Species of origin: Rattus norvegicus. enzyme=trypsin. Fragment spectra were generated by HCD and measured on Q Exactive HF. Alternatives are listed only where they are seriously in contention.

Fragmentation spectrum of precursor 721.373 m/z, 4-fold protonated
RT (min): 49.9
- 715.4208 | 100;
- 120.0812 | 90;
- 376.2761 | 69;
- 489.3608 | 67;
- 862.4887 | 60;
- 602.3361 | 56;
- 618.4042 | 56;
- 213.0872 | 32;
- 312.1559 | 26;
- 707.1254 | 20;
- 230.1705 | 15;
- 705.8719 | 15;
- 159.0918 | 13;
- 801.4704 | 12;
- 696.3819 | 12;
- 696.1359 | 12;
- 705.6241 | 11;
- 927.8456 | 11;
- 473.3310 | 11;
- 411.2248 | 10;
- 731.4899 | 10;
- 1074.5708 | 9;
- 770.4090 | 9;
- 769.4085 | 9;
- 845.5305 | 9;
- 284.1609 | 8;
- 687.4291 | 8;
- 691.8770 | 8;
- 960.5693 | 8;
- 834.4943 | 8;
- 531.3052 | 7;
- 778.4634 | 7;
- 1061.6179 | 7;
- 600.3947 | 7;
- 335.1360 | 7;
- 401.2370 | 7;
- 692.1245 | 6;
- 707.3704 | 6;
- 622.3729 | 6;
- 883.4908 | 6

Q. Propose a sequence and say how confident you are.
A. [TMT6plex]-DVSALFPDVVNC[Carbamidomethyl]M[Oxidation]QTDNLELK[TMT6plex], firm, 99%

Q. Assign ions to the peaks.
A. y1 376.2761, y2 489.3608, y3 618.4042, y4 731.4899, y5 845.5305, b4 602.3361, b5 715.4208, b6 862.4887, b8 1074.5708, y3-18 600.3947, a5 687.4291, a6 834.4943, internal PD 213.0872, internal PDV 312.1559, internal PDVV 411.2248, Imm-F 120.0812, cleaved tag 230.1705

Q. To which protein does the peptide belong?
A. AP-1 complex subunit beta-1 (Ap1b1, P52303), residues 46 to 66.

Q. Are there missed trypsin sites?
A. No missed cleavages.